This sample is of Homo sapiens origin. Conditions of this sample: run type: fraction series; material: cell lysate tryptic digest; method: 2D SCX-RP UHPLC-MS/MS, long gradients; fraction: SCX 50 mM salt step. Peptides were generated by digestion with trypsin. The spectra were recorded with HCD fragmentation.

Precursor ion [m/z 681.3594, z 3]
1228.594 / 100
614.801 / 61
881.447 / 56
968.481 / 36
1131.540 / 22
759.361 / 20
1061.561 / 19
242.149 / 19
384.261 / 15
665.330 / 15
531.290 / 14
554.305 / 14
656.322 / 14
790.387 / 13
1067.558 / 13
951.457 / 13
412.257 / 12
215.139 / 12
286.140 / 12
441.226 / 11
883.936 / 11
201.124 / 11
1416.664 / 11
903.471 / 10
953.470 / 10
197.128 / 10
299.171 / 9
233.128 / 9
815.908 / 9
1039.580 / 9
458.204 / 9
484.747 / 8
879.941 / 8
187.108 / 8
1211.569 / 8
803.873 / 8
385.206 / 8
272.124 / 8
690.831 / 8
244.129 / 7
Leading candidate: GLLGALTSTPYSPTQ[Deamidated]HLER
Reliability: 99%
Modified residues: deamidation on Q15 | Monoisotopic mass: 2041.0480 Da | From protein: CYFIP-related Rac1 interactor B (CYRIB, Q9NUQ9) | Location: 106-124 | Organism: Homo sapiens | Residues whose order the peaks leave open: G1-L3, G4-A5, P13-Q15, H16-R19
Ions assigned: 197.128 (internal-LT-H2O), 215.139 (internal-LT), 242.149 (internal-LGA), 286.140 (internal-STP), 384.261 (a5+), 412.257 (b5+), 441.226 (y7++), 484.747 (y8++), 554.305 (y4+), 614.801 (y10++), 656.322 (y11-H2O++), 665.330 (y11++), 759.361 (y13++), 815.908 (y14++), 879.941 (y16++), 881.447 (y7+), 951.457 (y8-NH3+), 968.481 (y8+), 1131.540 (y9+), 1211.569 (y10-NH3+), 1228.594 (y10+), 1416.664 (y12+)